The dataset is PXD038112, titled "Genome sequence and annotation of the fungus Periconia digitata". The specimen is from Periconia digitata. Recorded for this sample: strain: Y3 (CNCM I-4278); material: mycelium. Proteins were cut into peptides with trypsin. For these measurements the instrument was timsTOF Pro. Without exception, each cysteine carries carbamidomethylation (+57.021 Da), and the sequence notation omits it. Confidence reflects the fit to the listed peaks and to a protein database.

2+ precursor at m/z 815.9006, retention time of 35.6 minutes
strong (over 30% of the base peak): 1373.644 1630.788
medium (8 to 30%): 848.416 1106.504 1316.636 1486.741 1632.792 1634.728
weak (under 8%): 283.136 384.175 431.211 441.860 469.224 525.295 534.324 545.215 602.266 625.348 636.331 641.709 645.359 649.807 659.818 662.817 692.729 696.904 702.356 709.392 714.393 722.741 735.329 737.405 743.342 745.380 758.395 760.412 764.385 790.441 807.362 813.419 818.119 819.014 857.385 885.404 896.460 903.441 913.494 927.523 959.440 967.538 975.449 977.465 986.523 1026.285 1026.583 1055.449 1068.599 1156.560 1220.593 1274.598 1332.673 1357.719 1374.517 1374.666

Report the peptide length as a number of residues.
Its length is 15 residues.

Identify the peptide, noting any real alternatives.
GSIGPIEEICDLAEK
Assignment confidence: high
Lower-ranked matches: none

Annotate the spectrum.
735.33 y6; 848.42 y7; 977.47 y8; 1106.50 y9; 1316.64 y11; 1373.64 y12; 1486.74 y13; 525.30 b6; 896.46 b9; 959.44 y8-H2O; 649.81 y11-H2O^2; 636.33 b7-H2O; 1630.79 prec; 469.22 int. PIEE

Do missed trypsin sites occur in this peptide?
None.

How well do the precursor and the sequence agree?
The theoretical value, m/z 815.9033, yields a relative error of -3.3 ppm.

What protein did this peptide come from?
5-aminolevulinate synthase (PDIGIT_LOCUS6496, A0A9W4XUL4), residues 327 to 341.

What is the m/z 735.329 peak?
m/z 735.329: y6, the last 6 residues (CDLAEK), charge 1+.